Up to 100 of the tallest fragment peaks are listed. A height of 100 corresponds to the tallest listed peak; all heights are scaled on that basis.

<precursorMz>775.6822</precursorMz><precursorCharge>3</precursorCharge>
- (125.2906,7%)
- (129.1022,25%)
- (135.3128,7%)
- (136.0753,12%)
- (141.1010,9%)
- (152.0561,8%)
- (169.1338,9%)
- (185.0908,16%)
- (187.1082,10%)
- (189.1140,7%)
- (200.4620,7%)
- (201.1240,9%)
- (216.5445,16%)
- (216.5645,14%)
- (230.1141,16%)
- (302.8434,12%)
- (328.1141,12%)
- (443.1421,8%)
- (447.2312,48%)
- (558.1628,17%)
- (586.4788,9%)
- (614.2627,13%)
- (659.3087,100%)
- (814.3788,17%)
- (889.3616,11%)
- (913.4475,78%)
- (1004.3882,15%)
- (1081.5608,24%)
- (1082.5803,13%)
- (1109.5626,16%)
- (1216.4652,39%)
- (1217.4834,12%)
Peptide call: VSINRNNDPVPDDDDPDANSR
Certainty: 0.90
Calculated monoisotopic mass: 2324.0265 Da | Precursor error: -0.7 ppm | Neutral mass: 2324.025 Da
What each peak is: {"187.11": "b2", "201.12": "int SI", "328.11": "int PDD", "443.14": "int PDDD", "447.23": "y4", "558.16": "int PDDDD", "659.31": "y6", "889.36": "y8", "913.45": "b8", "1004.39": "y9", "1109.56": "b10", "1216.47": "y11"}

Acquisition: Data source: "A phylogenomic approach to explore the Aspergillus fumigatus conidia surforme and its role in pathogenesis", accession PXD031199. Protein cleavage by trypsin. Spectrometer: Q Exactive HF.